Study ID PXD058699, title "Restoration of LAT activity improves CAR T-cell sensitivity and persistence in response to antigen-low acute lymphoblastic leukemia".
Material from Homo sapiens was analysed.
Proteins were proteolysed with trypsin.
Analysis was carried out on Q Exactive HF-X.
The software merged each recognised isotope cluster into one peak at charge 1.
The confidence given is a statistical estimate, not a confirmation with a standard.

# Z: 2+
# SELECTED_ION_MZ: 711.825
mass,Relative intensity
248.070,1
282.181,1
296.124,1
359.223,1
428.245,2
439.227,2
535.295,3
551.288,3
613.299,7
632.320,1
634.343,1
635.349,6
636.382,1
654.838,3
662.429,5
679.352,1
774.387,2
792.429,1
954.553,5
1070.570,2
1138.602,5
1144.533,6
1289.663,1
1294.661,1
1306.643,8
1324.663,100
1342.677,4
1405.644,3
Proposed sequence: ADS[+79.9663]DR[+6.0201]IQPSADR[+6.0201], 90%
Chemical formula: C40[13C]12H88N19O25P
Monoisotopic mass: 1421.6339 Da
Intensity explained: 15%
Cleavages seen: 5 of 11
Protein: Pleckstrin homology domain-containing family O member 1 (PLEKHO1, Q53GL0)
Position in protein: 225-236
Organism: Homo sapiens
Observed mass: 1421.635 Da
Stretches of unproven order: A1-S3, P8-R12
Matched peaks: 535.295 = y9^2, 551.288 = y5, 679.352 = y6, 774.387 = b7-H3PO4, 792.429 = y7, 954.553 = y8, 1138.602 = y10-H3PO4, 1144.533 = b11-H3PO4